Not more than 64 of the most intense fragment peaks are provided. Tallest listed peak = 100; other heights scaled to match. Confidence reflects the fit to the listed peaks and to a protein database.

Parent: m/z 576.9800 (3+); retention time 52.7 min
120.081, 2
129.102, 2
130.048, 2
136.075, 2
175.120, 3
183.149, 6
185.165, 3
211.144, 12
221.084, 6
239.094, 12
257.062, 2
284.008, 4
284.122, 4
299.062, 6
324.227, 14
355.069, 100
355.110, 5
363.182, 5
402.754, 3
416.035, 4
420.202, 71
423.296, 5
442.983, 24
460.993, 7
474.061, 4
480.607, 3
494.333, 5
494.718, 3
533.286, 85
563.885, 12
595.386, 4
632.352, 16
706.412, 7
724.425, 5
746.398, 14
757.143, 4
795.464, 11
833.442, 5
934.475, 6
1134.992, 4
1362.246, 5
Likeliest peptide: PLIVATEATSNVLGGMR
How sure: firm
Elemental formula: C74H129N21O24S
Theoretical neutral mass: 1727.9240 Da
Precursor mass error: -3.4 ppm
Organism: Homo sapiens
Annotated peaks: 533.29 -> y5 | 420.20 -> y4 | 632.35 -> y6 | 746.40 -> y7 | 324.23 -> b3 | 211.14 -> b2 | 795.46 -> b8 | 706.41 -> b7-H2O | 934.48 -> y9 | 183.15 -> a2 | 494.33 -> b5 | 363.18 -> y3 | 423.30 -> b4 | 724.43 -> b7 | 595.39 -> b6 | 175.12 -> y1

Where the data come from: Organism of origin: Homo sapiens. enzyme=trypsin. The spectra were recorded with HCD fragmentation.